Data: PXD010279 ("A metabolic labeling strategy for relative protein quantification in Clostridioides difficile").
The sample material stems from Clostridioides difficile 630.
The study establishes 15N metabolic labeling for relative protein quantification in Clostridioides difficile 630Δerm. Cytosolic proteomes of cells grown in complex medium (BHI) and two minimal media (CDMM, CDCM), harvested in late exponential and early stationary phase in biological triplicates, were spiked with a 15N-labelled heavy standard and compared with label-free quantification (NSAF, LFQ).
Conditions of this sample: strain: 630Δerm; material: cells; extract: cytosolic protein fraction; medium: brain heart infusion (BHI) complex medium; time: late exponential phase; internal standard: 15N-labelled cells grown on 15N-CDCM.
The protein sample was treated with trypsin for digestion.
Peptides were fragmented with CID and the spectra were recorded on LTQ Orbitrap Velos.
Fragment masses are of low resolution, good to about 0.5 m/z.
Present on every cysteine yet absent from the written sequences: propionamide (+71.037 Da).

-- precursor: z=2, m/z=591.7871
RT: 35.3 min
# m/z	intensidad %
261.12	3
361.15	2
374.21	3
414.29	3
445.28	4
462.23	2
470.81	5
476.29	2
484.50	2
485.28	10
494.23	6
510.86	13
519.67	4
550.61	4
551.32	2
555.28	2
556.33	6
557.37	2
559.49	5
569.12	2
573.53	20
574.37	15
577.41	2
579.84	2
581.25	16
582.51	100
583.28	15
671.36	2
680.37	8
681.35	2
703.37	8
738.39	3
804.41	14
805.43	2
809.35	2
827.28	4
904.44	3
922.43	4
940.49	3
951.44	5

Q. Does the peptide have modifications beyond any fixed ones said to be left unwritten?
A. Modifications to report: none.

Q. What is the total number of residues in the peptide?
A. Residue count: 11.

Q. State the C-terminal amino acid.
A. Residue: lysine (K).

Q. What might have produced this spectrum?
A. SGSFTEEALNK (very strong, 99%)

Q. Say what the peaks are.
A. precursor-H2O²⁺ at 582.51, a(6) at 581.25, y(5) at 574.37, y(7) at 804.41, y(9)-H2O²⁺ at 510.86, y(6) at 703.37, y(5)-H2O at 556.33, y(8) at 951.44, y(4) at 445.28, b(9) at 922.43, y(2) at 261.12, b(9)-H2O at 904.44, b(7) at 738.39, y(3) at 374.21, b(4)-H2O at 361.15, b(8) at 809.35, y(7) iso1 at 805.43, b(5)-H2O at 462.23, y(8)²⁺ at 476.29

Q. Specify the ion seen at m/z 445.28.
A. Peak m/z 445.28 -> y(4): the last 4 residues (ALNK), charge 1+.

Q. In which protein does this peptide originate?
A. Bifunctional chorismate mutase/prephenate dehydratase (pheA, Q187E6), residues 135 to 145.

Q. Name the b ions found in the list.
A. b7, b8 and b9.